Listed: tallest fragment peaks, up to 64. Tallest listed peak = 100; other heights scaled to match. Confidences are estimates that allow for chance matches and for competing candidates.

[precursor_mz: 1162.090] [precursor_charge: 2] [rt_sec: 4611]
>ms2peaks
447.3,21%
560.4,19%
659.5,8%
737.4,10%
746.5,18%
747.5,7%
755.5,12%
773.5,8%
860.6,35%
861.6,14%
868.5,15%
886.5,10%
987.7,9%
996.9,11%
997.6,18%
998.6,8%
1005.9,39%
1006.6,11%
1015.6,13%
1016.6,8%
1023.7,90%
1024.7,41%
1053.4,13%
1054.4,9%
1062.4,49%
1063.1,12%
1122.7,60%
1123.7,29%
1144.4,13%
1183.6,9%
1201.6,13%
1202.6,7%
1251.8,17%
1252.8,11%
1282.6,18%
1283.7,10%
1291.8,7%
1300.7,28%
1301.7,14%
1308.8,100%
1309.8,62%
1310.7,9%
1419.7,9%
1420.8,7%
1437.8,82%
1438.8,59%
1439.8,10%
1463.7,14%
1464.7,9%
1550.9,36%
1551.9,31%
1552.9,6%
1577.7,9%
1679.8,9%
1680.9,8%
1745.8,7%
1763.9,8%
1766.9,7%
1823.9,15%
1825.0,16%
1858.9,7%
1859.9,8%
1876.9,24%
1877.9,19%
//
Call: SIIGEGSEIEGEVYNSVIGSGVK
P(correct): 0.99
Chemical formula: C100H163N25O38
Bond coverage: 16 of 22
Protein match: Glucose-1-phosphate adenylyltransferase (glgC, A0A1M5XXM6)
Residues the ladder does not order: S1-I2, G4-E5, G19-K23
Labelled peaks:
- y13, 1308.8
- y10, 1023.7
- y14, 1437.8
- y13 M+1, 1309.8
- y11, 1122.7
- y14 M+1, 1438.8
- y21++, 1062.4
- y10 M+1, 1024.7
- y20++, 1005.9
- y15, 1550.9
- y9, 860.6
- y15 M+1, 1551.9
- y11 M+1, 1123.7
- b13, 1300.7
- b18, 1876.9
- y5, 447.3
- y6, 560.4
- b18 M+1, 1877.9
- b10-H2O, 997.6
- b13-H2O, 1282.6
- y8, 746.5
- y12, 1251.8
- y18 M+1, 1825.0
- y18, 1823.9
- b9-H2O, 868.5
- b14, 1463.7
- y9 M+1, 861.6
- b13 M+1, 1301.7
- b12, 1201.6
- b10, 1015.6
- b8-H2O, 755.5
- y12 M+1, 1252.8
- y10-NH3, 1006.6
- b13-H2O M+1, 1283.7
- b9, 886.5
- a10, 987.7
- y16, 1679.8
- y14-H2O, 1419.7
- b12-H2O, 1183.6
- b14 M+1, 1464.7
- b15, 1577.7
- y16 M+1, 1680.9
- b17, 1763.9
- b8, 773.5
- y7, 659.5
- b10 M+1, 1016.6
- b10-H2O M+1, 998.6
- b17-H2O, 1745.8
- b12 M+1, 1202.6
- y17, 1766.9
- y8 M+1, 747.5
- y13-NH3, 1291.8
- b18-H2O, 1858.9

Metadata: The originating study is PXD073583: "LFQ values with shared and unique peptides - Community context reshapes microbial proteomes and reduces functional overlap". Experimental condition: medium: YCFA medium. Protease used: trypsin. Which fragmentation method? CID. Fragment m/z values are accurate only to about 0.5.